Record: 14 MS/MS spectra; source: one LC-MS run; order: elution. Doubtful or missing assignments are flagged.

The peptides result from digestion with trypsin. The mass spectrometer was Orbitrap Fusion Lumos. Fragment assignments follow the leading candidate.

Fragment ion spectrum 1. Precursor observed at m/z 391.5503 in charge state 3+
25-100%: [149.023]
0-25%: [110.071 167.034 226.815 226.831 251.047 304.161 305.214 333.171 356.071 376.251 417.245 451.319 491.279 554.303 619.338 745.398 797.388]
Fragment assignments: 110.071 imm(H), 304.161 y2, 305.214 whole tag, 333.171 y5-17^2, 376.251 b1, 417.245 y3, 491.279 b2, 554.303 y4, 619.338 b3, 797.388 y6
Possible sequences:
1) [TMTpro]-AN[Deamidated]QHLER - 85%

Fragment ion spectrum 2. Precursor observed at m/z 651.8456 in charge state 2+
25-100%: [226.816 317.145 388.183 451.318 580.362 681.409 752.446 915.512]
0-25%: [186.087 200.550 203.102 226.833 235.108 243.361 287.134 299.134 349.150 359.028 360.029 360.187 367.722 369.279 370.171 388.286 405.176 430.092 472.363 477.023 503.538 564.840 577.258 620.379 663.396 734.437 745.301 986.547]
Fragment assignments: 186.087 internal-NA, 203.102 b2, 235.108 internal-AY, 287.134 internal-TNA, 299.134 b3-18, 317.145 b3, 349.150 internal-NAY, 360.187 a4, 367.722 y4-18^2, 370.171 b4-18, 388.183 b4, 451.318 y1, 580.362 y2, 663.396 y3-18, 681.409 y3, 734.437 y4-18, 752.446 y4, 915.512 y5, 986.547 y6
Possible sequences:
1) TTNAYATEK[TMTpro] - 99%

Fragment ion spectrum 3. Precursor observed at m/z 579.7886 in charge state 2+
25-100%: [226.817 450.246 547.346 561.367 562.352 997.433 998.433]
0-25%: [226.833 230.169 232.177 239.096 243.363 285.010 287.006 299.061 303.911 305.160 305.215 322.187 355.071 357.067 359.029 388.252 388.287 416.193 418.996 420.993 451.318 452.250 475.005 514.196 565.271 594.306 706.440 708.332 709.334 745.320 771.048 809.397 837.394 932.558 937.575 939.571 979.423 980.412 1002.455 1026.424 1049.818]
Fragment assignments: 305.160 y2-17, 305.215 whole tag, 322.187 y2, 450.246 y3, 565.271 y4, 594.306 b3, 709.334 b4, 809.397 a5, 837.394 b5
Possible sequences:
1) [TMTpro]-SSDN[Deamidated]QFR - 25%

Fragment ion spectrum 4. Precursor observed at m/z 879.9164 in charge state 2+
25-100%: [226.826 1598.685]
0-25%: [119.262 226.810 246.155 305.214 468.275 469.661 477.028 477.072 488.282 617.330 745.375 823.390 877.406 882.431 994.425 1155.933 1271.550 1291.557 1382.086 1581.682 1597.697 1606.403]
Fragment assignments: 246.155 y2, 305.214 whole tag, 468.275 b1, 488.282 y4, 617.330 y5, 877.406 y7, 882.431 b5, 1271.550 b8, 1291.557 y11
Possible sequences:
1) [TMTpro]-YANNDMQ[Deamidated]ELEAR - 80%

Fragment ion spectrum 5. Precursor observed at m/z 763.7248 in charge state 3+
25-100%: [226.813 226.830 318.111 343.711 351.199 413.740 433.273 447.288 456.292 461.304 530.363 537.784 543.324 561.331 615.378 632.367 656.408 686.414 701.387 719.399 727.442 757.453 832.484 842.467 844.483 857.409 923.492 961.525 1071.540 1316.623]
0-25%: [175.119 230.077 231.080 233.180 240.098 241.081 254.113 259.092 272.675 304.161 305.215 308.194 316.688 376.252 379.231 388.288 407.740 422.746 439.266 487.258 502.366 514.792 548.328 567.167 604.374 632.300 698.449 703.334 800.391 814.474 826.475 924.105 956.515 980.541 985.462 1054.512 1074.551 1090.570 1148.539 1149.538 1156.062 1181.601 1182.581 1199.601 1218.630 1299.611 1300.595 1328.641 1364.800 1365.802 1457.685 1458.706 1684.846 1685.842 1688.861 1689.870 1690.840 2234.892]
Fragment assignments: 175.119 y1, 305.215 whole tag, 433.273 b1, 439.266 y4-17, 456.292 y4, 543.324 y5, 561.331 b2, 604.374 a3, 632.367 b3, 656.408 y6, 701.387 b4-18, 719.399 b4, 727.442 y7, 814.474 b5-18, 832.484 b5, 842.467 y8, 956.515 y9, 961.525 b6, 1054.512 y10-17, 1071.540 y10, 1090.570 b7, 1182.581 y11-17, 1199.601 y11, 1218.630 b8, 1316.623 b9-17, 1328.641 y12, 1457.685 y13
Possible sequences:
1) [TMTpro]-QQASLEEQN[Deamidated]NDALSPAIR - 95%
2) [TMTpro]-QQASLEEQNN[Deamidated]DALSPAIR - 5%

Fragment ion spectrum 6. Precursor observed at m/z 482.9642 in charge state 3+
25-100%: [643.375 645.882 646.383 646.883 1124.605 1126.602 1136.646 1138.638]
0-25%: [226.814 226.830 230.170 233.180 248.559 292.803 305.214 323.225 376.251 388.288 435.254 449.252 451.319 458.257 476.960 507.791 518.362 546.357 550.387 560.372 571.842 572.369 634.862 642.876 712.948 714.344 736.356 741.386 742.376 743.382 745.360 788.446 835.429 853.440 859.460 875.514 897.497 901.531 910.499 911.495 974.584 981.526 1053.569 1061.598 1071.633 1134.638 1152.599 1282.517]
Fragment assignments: 305.214 whole tag, 376.251 b1, 451.319 y1, 476.960 parent-18^3, 518.362 a3, 546.357 b3, 550.387 y2, 788.446 y4, 897.497 b6, 901.531 y5, 1071.633 y7
Possible sequences:
1) [TMTpro]-AGILSEVK[TMTpro], carrying a sodium ion in place of a proton (+21.982 Da) at an undetermined site - 40%

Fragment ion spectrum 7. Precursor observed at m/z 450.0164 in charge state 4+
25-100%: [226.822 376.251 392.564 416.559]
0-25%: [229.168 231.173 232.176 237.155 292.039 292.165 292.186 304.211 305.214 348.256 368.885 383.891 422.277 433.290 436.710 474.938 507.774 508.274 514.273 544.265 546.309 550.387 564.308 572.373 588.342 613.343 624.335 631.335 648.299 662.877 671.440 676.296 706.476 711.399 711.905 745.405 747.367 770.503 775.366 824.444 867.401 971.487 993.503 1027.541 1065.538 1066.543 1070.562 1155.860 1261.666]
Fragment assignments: 305.214 whole tag, 348.256 a1, 376.251 b1, 514.273 y7^2, 550.387 y2, 572.373 b3, 613.343 y9^2, 662.877 y10^2, 671.440 b4, 711.399 y11^2, 711.905 y11^2 isotope, 770.503 b5, 1027.541 y7
Possible sequences:
1) [TMTpro]-APVVVPAGVDVK[TMTpro] and a calcium ion in place of two protons (+37.947 Da), position not fixed by the fragments - 90%

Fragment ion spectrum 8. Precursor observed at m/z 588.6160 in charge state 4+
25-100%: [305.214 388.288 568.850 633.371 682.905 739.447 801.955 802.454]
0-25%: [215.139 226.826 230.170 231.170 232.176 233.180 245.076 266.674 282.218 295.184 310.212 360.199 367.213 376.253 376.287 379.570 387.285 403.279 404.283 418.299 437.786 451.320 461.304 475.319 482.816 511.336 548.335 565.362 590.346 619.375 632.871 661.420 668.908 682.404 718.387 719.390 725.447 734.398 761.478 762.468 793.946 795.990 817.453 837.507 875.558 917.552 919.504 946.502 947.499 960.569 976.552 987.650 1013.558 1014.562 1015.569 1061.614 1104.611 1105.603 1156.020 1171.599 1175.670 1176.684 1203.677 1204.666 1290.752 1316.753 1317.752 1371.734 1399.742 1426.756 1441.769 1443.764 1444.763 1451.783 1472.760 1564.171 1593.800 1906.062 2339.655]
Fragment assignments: 245.076 internal-DE, 305.214 whole tag, 310.212 internal-ILT[Dehydrated], 376.287 a1, 404.283 b1, 437.786 y5^2, 451.320 y1, 511.336 b4^2, 548.335 y2-17, 565.362 y2, 568.850 b5^2, 633.371 b6^2, 661.420 y3-17, 682.905 b7^2, 734.398 internal-GK[TMTpro]DE, 739.447 b8^2, 761.478 y4, 795.990 b9^2, 837.507 b10^2, 987.650 y6
Possible sequences:
1) [TMTpro]-VQGK[TMTpro]DEVILT[Dehydrated]LNK[TMTpro] - 90%

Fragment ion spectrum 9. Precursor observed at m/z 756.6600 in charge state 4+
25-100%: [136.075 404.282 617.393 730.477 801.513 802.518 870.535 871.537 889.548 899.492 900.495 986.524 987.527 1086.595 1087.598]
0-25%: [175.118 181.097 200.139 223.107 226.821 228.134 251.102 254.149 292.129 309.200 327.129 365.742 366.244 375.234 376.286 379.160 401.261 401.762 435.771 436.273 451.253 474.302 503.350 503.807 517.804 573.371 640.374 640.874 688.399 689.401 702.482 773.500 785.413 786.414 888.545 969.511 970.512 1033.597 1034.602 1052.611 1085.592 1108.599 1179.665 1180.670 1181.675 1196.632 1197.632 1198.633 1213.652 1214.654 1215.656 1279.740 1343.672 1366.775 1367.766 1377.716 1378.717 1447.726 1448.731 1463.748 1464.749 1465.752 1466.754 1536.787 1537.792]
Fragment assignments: 136.075 imm(Y), 175.118 y1, 375.234 y3, 474.302 y4, 573.371 y5, 688.399 y6, 689.401 y6 isotope, 785.413 y7-17, 786.414 y7-17 isotope, 899.492 y8, 900.495 y8 isotope, 986.524 y9, 987.527 y9 isotope, 1085.592 y10, 1086.595 y10 isotope, 1087.598 y10 2nd isotope, 1196.632 y11-17, 1197.632 y11-17 isotope, 1198.633 y11-17 2nd isotope, 1213.652 y11, 1214.654 y11 isotope, 1215.656 y11 2nd isotope, 1463.748 y13, 1464.749 y13 isotope
Possible sequences:
1) [TMTpro]-AIM[Oxidation]VN[Deamidated]GRVVNIASYQVSPNDVVSIR at M+1 - 65%
2) [TMTpro]-AIM[Oxidation]VNGRVVN[Deamidated]IASYQVSPNDVVSIR at M+1 - 25%

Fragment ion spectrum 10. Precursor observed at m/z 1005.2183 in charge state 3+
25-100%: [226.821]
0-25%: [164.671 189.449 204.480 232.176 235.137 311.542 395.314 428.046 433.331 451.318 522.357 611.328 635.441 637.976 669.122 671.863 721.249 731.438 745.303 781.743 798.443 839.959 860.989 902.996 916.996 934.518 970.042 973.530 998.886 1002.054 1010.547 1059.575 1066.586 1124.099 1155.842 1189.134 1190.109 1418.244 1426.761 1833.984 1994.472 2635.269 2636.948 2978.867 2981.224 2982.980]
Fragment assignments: 451.318 y1, 522.357 y2, 635.441 y3, 839.959 b13-17^2, 916.996 b14^2, 973.530 b15^2, 998.886 parent-17^3, 1002.054 b16^2, 1010.547 b7, 1066.586 y7
Possible sequences:
1) [TMTpro]-SGISFVDRSEVLTHIGNEMLAK[TMTpro] at M+2 - 85%

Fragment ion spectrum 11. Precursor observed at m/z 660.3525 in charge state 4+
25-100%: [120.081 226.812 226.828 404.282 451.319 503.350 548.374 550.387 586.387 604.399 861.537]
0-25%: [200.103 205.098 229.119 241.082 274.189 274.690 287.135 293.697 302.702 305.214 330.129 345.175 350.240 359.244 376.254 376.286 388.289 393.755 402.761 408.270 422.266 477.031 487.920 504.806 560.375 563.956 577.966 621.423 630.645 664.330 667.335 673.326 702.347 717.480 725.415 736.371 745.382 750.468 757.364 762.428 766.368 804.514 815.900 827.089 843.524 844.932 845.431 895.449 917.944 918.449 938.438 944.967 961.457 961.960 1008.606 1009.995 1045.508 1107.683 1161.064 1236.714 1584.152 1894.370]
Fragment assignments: 120.081 imm(F), 200.103 internal-QA, 205.098 internal-GF, 287.135 internal-SQA, 302.702 y3-17^2, 305.214 whole tag, 330.129 internal-AEE, 376.286 a1, 404.282 b1, 451.319 y1, 503.350 b2, 550.387 y2, 586.387 b3-18, 604.399 b3, 621.423 y3, 717.480 b4, 750.468 y4, 757.364 y11-18^2, 766.368 y11^2, 804.514 b5, 815.900 y12^2, 843.524 b6-18, 861.537 b6, 917.944 y14^2, 918.449 y14^2 isotope, 961.457 y15^2, 1008.606 b7
Possible sequences:
1) [TMTpro]-VVTLSGFVESQAQAEEAVK[TMTpro] and a calcium ion in place of two protons (+37.947 Da), position not fixed by the fragments - 90%

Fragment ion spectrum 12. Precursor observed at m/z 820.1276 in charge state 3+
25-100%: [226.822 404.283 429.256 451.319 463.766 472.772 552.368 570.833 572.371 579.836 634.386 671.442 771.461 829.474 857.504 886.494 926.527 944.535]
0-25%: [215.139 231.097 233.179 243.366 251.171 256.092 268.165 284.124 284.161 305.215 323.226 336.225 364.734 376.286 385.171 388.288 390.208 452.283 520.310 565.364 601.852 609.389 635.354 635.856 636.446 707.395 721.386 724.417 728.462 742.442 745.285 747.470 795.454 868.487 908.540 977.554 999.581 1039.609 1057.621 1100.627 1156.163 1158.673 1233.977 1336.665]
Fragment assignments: 215.139 internal-IT, 231.097 internal-TE, 268.165 internal-PAV, 305.215 whole tag, 376.286 a1, 404.283 b1, 451.319 y1, 552.368 y2, 572.371 b3, 671.442 b4, 728.462 b5, 742.442 y3, 829.474 y4, 857.504 b6, 868.487 y5-18, 886.494 y5, 926.527 b7-18, 944.535 b7, 999.581 y6, 1039.609 b8-18, 1057.621 b8, 1100.627 y7, 1158.673 b9
Possible sequences:
1) [TMTpro]-VPAVGESITEATIGSW[Trp->Kynurenin]TK[TMTpro] - 90%

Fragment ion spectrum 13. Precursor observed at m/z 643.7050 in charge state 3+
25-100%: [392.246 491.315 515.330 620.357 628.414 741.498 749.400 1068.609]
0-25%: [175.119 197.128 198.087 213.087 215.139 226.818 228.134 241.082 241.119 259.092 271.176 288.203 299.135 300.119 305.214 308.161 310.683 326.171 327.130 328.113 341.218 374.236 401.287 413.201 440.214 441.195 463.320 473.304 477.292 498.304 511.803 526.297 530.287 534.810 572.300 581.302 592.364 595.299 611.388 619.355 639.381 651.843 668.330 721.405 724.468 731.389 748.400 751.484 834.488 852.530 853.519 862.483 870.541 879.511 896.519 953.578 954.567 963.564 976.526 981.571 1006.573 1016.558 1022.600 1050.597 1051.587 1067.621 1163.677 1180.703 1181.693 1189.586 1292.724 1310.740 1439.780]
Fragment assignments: 175.119 y1, 198.087 internal-NT[Dehydrated], 213.087 internal-T[Dehydrated]E, 228.134 internal-LN, 241.082 internal-EE-18, 259.092 internal-EE, 271.176 y2-17, 288.203 y2, 305.214 whole tag, 308.161 internal-T[Dehydrated]EL-18, 326.171 internal-T[Dehydrated]EL, 327.130 internal-NT[Dehydrated]E, 341.218 internal-LLN, 392.246 b1, 401.287 y3, 440.214 internal-ELNT[Dehydrated], 463.320 a2, 473.304 b2-18, 477.292 y8^2, 491.315 b2, 498.304 y4-17, 515.330 y4, 592.364 a3, 611.388 y5-17, 620.357 b3, 628.414 y5, 721.405 a4, 724.468 y6-17, 731.389 b4-18, 741.498 y6, 749.400 b4, 834.488 a5, 852.530 y7-18, 853.519 y7-17, 862.483 b5, 870.541 y7, 953.578 y8, 976.526 b6, 1050.597 y9-17, 1067.621 y9, 1163.677 y10-17, 1180.703 y10, 1292.724 y11-17
Possible sequences:
1) [TMTpro]-SVEELNT[Dehydrated]ELLNLLR - 90%

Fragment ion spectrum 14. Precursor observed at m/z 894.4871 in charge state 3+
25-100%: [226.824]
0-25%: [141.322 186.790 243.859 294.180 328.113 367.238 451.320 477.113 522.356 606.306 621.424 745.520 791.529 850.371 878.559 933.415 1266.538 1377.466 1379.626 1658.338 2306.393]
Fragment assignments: 328.113 internal-DPN[Deamidated], 451.320 y1, 522.356 y2, 606.306 b3, 621.424 y3, 791.529 y5, 878.559 y6, 933.415 b6, 1266.538 b9, 1379.626 b10
Possible sequences:
1) [TMTpro]-EGDPN[Deamidated]DFADIPTLLSGLVAK[TMTpro] - 85%